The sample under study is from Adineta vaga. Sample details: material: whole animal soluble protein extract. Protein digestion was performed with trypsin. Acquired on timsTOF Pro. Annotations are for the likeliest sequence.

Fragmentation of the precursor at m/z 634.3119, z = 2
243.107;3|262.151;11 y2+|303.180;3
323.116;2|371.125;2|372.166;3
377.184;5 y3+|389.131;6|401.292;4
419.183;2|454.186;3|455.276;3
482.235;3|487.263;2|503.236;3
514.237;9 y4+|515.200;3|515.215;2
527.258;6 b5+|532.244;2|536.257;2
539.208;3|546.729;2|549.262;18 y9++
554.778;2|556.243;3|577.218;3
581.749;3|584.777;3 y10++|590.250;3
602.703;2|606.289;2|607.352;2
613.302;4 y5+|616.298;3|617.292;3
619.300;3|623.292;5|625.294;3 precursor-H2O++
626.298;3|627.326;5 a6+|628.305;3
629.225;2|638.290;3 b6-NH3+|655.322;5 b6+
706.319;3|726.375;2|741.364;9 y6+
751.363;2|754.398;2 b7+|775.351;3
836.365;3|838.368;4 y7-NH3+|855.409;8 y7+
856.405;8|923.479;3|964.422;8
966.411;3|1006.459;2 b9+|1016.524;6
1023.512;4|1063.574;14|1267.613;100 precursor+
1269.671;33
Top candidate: VANQNQVHDSR
Estimated confidence: 0.99
Other contenders: none in contention
PTMs: none | Calculated mass: 1266.6065 Da | Precursor error: +2.2 ppm | Share of listed intensity explained: 51% | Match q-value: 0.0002 | Measured neutral mass: 1266.609 Da